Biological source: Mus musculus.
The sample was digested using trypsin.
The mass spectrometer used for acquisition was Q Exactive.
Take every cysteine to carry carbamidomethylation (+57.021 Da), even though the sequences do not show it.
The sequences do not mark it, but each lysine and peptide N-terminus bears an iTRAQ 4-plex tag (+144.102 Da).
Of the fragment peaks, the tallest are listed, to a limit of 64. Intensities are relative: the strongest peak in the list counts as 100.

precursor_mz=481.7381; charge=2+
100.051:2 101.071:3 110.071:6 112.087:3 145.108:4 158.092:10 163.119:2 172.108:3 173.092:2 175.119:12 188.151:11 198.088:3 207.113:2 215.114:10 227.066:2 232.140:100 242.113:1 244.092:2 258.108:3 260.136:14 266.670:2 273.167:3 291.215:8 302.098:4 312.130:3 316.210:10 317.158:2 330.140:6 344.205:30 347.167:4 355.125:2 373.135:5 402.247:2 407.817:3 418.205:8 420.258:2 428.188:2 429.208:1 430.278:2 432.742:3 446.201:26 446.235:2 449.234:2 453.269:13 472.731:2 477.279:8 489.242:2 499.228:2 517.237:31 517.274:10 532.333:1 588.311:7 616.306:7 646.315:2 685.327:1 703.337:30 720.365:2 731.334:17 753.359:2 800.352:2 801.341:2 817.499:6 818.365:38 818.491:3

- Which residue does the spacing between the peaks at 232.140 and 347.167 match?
  Difference 115.027, in line with aspartate (D) (residue mass 115.027).

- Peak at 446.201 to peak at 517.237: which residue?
  Here the gap is 71.036, a match for alanine (A) with its residue mass of 71.037.

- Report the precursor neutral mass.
  961.462 Da, obtained as 2 × (m/z − 1.00728).

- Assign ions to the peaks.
  - 175.119: y1 +R
- 232.140: y2 +G
- 347.167: y3 +D
- 446.235: y4 +V
- 517.274: y5 +A
- 646.315: y6 +E
- 703.337: y7 +G
- 260.136: b1 +D
- 317.158: b2 +G
- 446.201: b3 +E
- 517.237: b4 +A
- 616.306: b5 +V
- 731.334: b6 +D
- 158.092: y1-NH3
- 215.114: y2-NH3
- 330.140: y3-NH3
- 429.208: y4-NH3
- 685.327: y7-H2O
- 428.188: b3-H2O
- 499.228: b4-H2O
- 418.205: a3
- 489.242: a4
- 588.311: a5
- 472.731: parent-H2O 2+
- 258.108: int GEA
- 112.087: imm. R-NH3
- 145.108: cleaved tag

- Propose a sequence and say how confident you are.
  DGEAVDGR 0.99

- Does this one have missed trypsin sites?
  No site was missed.